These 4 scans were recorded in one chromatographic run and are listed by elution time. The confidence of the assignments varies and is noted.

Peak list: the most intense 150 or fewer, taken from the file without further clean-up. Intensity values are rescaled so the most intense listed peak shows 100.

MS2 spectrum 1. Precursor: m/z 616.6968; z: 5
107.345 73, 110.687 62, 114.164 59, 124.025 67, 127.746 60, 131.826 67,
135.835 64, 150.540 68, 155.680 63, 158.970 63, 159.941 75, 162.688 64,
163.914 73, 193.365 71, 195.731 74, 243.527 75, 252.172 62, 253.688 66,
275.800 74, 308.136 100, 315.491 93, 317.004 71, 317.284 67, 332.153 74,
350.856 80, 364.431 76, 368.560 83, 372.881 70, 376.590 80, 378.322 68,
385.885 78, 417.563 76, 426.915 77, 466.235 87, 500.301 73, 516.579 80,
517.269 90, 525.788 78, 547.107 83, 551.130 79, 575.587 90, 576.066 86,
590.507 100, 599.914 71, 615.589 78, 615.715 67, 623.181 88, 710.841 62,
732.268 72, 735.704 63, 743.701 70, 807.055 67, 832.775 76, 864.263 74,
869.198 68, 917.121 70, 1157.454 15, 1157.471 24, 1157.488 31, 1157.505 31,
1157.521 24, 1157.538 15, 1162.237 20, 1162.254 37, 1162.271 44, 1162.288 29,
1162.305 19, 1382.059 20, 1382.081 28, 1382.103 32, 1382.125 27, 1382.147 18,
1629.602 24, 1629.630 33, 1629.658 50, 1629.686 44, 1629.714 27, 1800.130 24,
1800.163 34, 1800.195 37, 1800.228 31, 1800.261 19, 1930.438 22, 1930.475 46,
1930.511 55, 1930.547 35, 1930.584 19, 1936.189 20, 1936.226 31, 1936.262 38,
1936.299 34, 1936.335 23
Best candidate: unidentified

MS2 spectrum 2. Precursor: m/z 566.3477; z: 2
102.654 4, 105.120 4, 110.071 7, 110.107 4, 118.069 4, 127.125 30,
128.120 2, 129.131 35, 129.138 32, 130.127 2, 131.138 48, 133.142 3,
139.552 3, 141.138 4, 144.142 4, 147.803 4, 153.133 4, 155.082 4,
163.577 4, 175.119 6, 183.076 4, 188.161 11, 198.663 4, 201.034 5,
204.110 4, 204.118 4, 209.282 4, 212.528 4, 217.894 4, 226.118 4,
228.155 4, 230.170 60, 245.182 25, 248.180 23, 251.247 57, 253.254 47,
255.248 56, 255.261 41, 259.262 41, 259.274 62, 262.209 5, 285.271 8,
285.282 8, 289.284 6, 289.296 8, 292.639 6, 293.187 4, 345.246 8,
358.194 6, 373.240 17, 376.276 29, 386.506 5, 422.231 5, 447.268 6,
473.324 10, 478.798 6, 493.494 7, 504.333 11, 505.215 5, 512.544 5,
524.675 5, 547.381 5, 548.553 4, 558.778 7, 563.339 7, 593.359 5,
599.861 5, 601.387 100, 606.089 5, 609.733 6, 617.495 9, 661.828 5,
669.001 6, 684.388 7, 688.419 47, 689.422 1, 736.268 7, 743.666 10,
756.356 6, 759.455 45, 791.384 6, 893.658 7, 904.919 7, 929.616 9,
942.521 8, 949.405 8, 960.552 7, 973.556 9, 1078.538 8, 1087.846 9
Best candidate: no confident match

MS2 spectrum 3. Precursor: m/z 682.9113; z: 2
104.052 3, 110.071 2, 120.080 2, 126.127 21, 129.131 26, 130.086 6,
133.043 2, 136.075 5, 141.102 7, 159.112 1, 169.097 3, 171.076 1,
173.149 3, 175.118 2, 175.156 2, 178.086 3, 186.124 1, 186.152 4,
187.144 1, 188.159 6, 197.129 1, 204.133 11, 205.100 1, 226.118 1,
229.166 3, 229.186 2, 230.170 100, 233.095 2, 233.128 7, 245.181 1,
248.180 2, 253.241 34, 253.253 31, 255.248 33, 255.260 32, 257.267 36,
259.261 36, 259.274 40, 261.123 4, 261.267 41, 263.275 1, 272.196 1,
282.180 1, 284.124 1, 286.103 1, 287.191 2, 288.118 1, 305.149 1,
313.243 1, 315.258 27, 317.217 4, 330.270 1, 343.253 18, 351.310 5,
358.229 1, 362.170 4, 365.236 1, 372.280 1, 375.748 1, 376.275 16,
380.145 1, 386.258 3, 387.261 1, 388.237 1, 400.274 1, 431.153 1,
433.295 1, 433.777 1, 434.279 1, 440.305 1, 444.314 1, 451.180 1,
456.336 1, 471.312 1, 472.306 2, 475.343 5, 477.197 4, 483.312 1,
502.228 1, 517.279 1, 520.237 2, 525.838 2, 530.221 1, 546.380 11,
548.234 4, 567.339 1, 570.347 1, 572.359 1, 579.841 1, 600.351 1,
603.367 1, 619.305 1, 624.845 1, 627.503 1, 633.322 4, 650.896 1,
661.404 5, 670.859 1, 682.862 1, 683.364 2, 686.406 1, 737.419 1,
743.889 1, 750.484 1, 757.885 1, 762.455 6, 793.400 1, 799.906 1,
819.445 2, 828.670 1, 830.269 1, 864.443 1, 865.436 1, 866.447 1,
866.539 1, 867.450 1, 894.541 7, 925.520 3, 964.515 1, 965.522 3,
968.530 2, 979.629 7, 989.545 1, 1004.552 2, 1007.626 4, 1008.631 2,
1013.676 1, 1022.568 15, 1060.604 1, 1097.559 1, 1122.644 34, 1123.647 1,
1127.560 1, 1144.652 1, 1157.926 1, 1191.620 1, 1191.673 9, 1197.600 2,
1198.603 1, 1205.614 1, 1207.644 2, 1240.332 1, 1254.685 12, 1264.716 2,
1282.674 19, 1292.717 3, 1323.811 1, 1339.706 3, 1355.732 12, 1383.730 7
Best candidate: [+229.1629]-IPYTDAVK[+229.1629] - 95%
Formula: C58[13C]8H107N11[15N]2O17
Error: -2.7 ppm
Share of listed intensity explained: 31%
Peak identities: y1 at 376.275; y2 at 475.343; y3 at 546.380; y4 at 661.404; y5 at 762.455; y6 at 925.520; y7 at 1022.568; b1 at 343.253; b2 at 440.305; b3 at 603.367; b5 at 819.445; b7 at 989.545; y7-H2O at 1004.552; b4-H2O at 686.406; a1 at 315.258; immonium Y at 136.075; whole tag at 230.170; tag reporter at 126.127; tag reporter at 129.131

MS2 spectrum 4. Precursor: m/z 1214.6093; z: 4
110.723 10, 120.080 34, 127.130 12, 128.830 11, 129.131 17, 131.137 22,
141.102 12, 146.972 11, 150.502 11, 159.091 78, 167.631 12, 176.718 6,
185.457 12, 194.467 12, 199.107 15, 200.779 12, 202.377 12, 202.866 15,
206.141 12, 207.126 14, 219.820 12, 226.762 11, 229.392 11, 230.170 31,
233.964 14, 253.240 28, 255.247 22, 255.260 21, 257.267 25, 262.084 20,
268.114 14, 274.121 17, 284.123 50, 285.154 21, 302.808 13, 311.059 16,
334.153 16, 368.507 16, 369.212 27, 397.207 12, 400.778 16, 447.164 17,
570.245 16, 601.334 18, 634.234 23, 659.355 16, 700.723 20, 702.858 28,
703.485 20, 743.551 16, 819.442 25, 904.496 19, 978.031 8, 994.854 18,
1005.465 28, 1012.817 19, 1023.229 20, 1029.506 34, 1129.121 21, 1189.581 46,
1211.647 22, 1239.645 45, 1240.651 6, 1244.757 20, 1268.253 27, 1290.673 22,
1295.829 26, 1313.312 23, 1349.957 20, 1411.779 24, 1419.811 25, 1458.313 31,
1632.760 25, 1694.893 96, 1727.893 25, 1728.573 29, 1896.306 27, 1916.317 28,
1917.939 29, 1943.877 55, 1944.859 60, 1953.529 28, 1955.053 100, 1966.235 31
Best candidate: [+229.1629]-PASAQSDSGLMPYGMVSGRRSLSPNVHAQNMAQQQNIINGGK[+229.1629] - 30%; or [+229.1629]-NNTYQILEQARSLAM[+15.9949]M[+15.9949]SIPYEWFFYDPGDQLVHIFK[+229.1629] - 20%
Peak identities, taking the likeliest candidate: b22^2+ at 1239.645; whole tag at 230.170; tag reporter at 127.130; tag reporter at 129.131; tag reporter at 131.137

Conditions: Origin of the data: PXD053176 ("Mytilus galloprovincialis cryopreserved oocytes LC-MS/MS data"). The origin of the sample is Mytilus galloprovincialis. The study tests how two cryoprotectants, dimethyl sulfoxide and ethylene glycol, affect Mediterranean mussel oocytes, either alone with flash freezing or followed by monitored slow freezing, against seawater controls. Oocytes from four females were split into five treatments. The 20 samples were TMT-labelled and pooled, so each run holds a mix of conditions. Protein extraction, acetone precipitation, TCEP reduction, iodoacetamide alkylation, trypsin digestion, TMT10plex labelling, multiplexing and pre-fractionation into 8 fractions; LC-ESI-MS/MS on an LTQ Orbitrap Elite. Sample details: material: oocytes; multiplexed conditions: seawater control, DMSO 1.5 M, ethylene glycol 1.5 M, each cryoprotectant with flash freezing or monitored slow freezing; fraction: 5. Enzyme used for proteolysis: trypsin. The mass spectrometer was LTQ Orbitrap Elite.